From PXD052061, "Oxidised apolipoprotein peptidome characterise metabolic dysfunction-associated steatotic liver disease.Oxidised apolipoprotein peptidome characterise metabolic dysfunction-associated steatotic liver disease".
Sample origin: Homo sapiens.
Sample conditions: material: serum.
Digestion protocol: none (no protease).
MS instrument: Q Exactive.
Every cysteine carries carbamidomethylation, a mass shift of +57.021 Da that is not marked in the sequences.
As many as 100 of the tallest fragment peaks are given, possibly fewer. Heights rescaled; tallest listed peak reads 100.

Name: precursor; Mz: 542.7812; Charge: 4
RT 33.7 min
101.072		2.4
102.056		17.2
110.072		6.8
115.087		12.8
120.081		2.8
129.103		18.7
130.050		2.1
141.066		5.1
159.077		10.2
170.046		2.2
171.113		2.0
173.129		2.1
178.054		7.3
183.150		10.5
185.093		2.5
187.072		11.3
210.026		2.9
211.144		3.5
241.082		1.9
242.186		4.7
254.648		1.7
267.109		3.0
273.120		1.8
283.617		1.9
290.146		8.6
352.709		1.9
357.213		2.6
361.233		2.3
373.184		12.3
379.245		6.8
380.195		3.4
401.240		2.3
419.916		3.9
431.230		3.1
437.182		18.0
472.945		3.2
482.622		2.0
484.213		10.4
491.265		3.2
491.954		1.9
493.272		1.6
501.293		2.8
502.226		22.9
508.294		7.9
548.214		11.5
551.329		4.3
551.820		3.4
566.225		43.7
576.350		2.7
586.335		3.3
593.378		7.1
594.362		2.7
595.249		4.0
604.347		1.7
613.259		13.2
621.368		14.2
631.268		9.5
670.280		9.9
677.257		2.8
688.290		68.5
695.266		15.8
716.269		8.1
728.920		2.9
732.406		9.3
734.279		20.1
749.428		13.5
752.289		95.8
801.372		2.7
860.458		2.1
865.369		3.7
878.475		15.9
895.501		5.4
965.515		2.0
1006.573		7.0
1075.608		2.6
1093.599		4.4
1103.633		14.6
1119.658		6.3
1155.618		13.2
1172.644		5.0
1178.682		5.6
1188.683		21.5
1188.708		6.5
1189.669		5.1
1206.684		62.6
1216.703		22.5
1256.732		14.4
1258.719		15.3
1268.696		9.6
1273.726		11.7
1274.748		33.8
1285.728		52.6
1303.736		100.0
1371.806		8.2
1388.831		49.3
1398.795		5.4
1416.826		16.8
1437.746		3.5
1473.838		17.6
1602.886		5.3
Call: KLHELQEKLSPLGEEM(+15.99)RD
Confidence in the match: 0.99
Close rivals: none
Mods: oxidation on M16
Calculated mass: 2167.0943 Da
Error: +0.6 ppm
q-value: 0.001
Source protein: Apolipoprotein A-I (APOA1, P02647)
Residues: 157-174
Organism: Homo sapiens
Neutral mass: 2167.096 Da
Matched peaks:
| m/z | ion |
|---|---|
| 290.15 | y2 |
| 437.18 | y3 |
| 566.23 | y4 |
| 283.62 | y4^2 |
| 695.27 | y5 |
| 752.29 | y6 |
| 865.37 | y7 |
| 242.19 | b2 |
| 379.25 | b3 |
| 254.65 | b4^2 |
| 621.37 | b5 |
| 749.43 | b6 |
| 878.48 | b7 |
| 1006.57 | b8 |
| 1119.66 | b9 |
| 1206.68 | b10 |
| 1303.74 | b11 |
| 1416.83 | b12 |
| 472.95 | b12^3 |
| 1473.84 | b13 |
| 491.95 | b13^3 |
| 1602.89 | b14 |
| 273.12 | y2-NH3 |
| 373.18 | y3-CH4SO |
| 502.23 | y4-CH4SO |
| 548.21 | y4-H2O |
| 631.27 | y5-CH4SO |
| 677.26 | y5-H2O |
| 688.29 | y6-CH4SO |
| 734.28 | y6-H2O |
| 801.37 | y7-CH4SO |
| 361.23 | b3-H2O |
| 491.27 | b4-NH3 |
| 604.35 | b5-NH3 |
| 732.41 | b6-NH3 |
| 860.46 | b7-H2O |
| 431.23 | b7-NH3^2 |
| 551.33 | b9-H2O^2 |
| 551.82 | b9-NH3^2 |
| 1188.68 | b10-H2O |
| 1189.67 | b10-NH3 |
| 1285.73 | b11-H2O |
| 593.38 | a5 |
| 1178.68 | a10 |
| 1388.83 | a12 |
| 159.08 | int(GE-CO) |
| 171.11 | int(LG) |
| 183.15 | int(PL-CO) |
| 185.09 | int(SP) |
| 187.07 | int(GE) |
| 211.14 | int(PL) |
| 267.11 | int(HE) |
| 380.20 | int(LHE) |
| 101.07 | Imm-Q |
| 102.06 | Imm-E |
| 110.07 | Imm-H |